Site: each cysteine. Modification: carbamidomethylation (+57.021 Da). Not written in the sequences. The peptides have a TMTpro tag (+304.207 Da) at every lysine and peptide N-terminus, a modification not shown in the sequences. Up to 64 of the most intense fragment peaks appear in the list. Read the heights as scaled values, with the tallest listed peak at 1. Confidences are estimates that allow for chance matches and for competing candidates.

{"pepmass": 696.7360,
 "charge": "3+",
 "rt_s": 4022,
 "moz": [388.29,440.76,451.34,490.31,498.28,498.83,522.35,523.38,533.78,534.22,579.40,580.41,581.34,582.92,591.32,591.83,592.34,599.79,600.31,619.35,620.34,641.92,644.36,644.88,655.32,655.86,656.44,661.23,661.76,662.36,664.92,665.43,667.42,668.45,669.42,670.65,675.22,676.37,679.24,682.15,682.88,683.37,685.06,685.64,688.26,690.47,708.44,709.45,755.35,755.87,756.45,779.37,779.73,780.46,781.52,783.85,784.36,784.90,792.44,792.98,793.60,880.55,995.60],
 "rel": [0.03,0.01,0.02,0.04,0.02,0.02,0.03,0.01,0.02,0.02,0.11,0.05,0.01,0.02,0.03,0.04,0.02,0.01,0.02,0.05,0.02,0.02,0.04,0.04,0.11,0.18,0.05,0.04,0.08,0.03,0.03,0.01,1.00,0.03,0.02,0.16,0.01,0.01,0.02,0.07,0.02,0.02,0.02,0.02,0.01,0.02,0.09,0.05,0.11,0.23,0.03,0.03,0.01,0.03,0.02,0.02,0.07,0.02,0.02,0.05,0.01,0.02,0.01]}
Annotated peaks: 522.35 is y2 | 579.40 is y3 | 708.44 is y4 | 779.37 is y5 | 591.32 is b8(2+) | 655.86 is b9(2+) | 755.87 is b11(2+) | 667.42 is b13(3+) | 523.38 is y2 M+1 | 580.41 is y3 M+1 | 709.45 is y4 M+1
Likeliest peptide: HILIVDADQAEGKA
How sure: 99%
Modified residues: only the fixed ones; Molecular formula: C80[13C]14H156N20[15N]4O28; Calculated monoisotopic mass: 2087.1872 Da; Precursor error: -0.5 ppm; Explained intensity: 52%; Bonds covered: 6 of 13; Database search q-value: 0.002; Stretches of unproven order: H1-D8

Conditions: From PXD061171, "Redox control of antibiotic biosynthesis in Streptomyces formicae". In terms of species, the sample is from Streptomyces formicae. Experimental condition: material: whole-cell biomass; medium: SFM agar; time: 5 days growth. The proteins were cleaved with trypsin. Instrument: Orbitrap Eclipse (fragmentation by CID). The fragment scans are low resolution (about ±0.5 m/z).